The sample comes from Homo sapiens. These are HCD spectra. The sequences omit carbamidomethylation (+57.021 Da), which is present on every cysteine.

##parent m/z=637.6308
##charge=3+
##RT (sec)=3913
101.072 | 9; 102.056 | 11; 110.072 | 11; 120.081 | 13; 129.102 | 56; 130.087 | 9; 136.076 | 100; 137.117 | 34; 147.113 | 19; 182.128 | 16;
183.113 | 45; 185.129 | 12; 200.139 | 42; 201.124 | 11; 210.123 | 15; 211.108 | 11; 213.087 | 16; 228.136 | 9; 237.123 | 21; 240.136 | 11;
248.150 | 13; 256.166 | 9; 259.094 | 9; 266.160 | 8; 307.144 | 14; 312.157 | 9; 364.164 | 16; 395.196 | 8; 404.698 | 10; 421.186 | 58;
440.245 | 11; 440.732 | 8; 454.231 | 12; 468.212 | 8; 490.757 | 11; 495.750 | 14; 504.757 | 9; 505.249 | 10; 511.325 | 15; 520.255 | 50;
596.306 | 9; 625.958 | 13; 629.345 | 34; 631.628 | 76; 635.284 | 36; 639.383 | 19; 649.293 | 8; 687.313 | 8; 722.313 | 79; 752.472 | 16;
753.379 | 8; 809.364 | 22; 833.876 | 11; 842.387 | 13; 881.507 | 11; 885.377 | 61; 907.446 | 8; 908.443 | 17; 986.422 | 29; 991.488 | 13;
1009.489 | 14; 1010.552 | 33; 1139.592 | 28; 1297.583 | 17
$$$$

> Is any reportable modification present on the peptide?
Modifications to report: none.

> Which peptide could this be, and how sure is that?
- QVEEKPDVTYSDVGGCK | very high

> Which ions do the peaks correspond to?
y(1): 147.113
y(2): 307.144
y(3): 364.164
y(4): 421.186
y(5): 520.255
y(6): 635.284
y(7): 722.313
y(8): 885.377
y(9): 986.422
y(12): 1297.583
y(12)²⁺: 649.293
y(15)²⁺: 842.387
b(2): 228.136
y(1)-H2O: 129.102
y(1)-NH3: 130.087
y(15)-NH3²⁺: 833.876
b(2)-H2O: 210.123
b(2)-NH3: 211.108
b(4)-H2O: 468.212
b(5)-H2O: 596.306
b(7)-NH3: 809.364
b(7)-H2O²⁺: 404.698
b(8)-H2O: 907.446
b(8)-NH3: 908.443
b(8)-H2O²⁺: 454.231
b(9)-NH3: 1009.489
b(9)-H2O²⁺: 504.757
b(9)-NH3²⁺: 505.249
b(12)-H2O²⁺: 687.313
a(1): 101.072
a(2): 200.139
precursor-H2O³⁺: 631.628
int. VT-H2O: 183.113
int. VT: 201.124
int. PD: 213.087
int. EE: 259.094
int. PDV: 312.157
E immonium: 102.056
Y immonium: 136.076

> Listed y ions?
y1, y2, y3, y4, y5, y6, y7, y8, y9, y12 and y15.